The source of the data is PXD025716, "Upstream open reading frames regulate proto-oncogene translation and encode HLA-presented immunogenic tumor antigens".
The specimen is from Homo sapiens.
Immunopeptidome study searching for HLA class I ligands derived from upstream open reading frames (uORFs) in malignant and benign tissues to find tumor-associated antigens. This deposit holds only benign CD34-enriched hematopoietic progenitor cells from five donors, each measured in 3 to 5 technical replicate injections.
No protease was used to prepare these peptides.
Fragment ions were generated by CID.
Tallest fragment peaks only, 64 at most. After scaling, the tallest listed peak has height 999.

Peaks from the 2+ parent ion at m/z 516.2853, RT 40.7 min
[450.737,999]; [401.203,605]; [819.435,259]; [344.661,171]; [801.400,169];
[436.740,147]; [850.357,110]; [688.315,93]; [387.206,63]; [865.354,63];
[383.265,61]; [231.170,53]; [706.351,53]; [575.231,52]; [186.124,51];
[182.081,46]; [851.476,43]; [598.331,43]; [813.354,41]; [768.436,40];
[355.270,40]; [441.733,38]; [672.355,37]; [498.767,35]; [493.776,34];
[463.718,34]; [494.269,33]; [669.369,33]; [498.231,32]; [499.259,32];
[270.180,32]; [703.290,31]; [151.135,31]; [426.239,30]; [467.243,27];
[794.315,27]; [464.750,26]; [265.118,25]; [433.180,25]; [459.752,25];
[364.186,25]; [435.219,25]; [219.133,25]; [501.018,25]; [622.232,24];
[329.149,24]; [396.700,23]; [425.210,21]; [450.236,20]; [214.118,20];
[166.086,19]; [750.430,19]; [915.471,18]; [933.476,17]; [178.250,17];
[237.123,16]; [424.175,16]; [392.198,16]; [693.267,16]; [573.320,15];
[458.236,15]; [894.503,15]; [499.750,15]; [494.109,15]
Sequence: HDQHAVLVL
ID confidence: 60%
Other contenders: HQDGHLLVL (confidence 5%)
The evidence is split between these peptides.
Measured neutral mass: 1030.556 Da
Fragment annotation under the best match:
y2 +VL 231.170
y8 894.503
b6 688.315
b6^2+ 344.661
b7 +L 801.400
b7^2+ 401.203
b8^2+ +V 450.737
b7-H2O^2+ 392.198
b8-H2O^2+ 441.733
internal AVLV 383.265